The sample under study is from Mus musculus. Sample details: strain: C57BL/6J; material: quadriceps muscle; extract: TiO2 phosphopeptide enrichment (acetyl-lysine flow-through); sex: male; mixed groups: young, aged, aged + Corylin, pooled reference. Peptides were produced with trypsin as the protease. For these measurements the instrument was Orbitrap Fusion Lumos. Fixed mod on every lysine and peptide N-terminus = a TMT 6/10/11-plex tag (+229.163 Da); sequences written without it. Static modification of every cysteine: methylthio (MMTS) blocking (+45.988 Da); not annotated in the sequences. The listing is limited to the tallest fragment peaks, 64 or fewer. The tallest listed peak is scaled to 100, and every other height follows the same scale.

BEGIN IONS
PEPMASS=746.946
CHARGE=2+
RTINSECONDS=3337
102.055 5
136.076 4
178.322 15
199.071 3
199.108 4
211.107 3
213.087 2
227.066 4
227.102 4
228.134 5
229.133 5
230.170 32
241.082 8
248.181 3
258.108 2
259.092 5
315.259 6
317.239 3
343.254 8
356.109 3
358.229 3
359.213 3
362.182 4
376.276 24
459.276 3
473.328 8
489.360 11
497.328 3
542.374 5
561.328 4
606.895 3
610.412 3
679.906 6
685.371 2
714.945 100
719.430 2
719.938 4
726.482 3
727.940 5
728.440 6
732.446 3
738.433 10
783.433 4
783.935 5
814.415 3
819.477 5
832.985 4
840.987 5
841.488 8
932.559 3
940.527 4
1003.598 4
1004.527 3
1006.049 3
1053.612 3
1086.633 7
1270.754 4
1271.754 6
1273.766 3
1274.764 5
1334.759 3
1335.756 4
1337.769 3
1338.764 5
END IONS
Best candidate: LM(ox)ALSNEIK (99%)
PTMs: oxidation on M2; Elemental formula: C60[13C]8H119N13[15N]2O19S; Intensity explained: 55%; Cleavages seen: 7 of 8; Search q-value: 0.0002; Species: Mus musculus; Order not fixed by the main ion series: N6-E7
Peak labels: E immonium (102.055), tag ion (230.170), a1 (315.259), b1 (343.254), y1 (376.276), y2 (489.360), b3-CH4SO (497.328), b3 (561.328), b4-CH4SO (610.412), parent-CH4SO^2+ (714.945), y4 (732.446), parent-NH3^2+ (738.433), y5 (819.477), y6 (932.559), b7-CH4SO (940.527), y7 (1003.598), b7 (1004.527), b8-CH4SO (1053.612), y8-CH4SO (1086.633)